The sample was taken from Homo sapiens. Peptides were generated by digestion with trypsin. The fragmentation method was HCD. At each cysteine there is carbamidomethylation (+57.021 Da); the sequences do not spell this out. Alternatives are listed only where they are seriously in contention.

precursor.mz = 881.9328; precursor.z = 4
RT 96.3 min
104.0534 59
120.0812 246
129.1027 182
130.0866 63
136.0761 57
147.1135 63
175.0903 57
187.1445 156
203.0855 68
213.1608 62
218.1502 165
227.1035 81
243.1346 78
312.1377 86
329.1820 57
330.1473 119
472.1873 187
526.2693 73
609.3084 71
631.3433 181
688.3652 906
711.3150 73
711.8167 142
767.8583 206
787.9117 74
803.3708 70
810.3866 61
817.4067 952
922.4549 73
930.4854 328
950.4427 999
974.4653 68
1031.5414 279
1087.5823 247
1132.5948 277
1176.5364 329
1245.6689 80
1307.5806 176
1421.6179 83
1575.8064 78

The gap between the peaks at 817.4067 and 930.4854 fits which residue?
The distance between the peaks is 113.0787, which fits the residue mass of leucine or isoleucine (L/I), 113.0841.

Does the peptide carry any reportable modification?
The answer is no.

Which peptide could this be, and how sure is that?
AMTVDREFPEMNLESVTPMTLTTLEGGNLEAK
Match probability: 99%
Alternative assignments: -

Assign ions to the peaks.
immonium M 104.05 | immonium F 120.08 | y1-H2O 129.10 | y1-NH3 130.09 | y1 147.11 | a2 175.09 | b2 203.09 | y2 218.15 | int PE 227.10 | int LE 243.13 | int TPM-H2O 312.14 | y3-H2O 329.18 | int TPM 330.15 | int PEMN 472.19 | y6 631.34 | y7 688.37 | b12^2+ 711.32 | b13^2+ 767.86 | y15^2+ 787.91 | b7 803.37 | y8 817.41 | y9 930.49 | b8 950.44 | y10 1031.54 | y11 1132.59 | b10 1176.54 | y12 1245.67 | b11 1307.58 | b12 1421.62

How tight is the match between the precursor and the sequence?
The computed m/z is 881.9294; the error is therefore +3.9 ppm.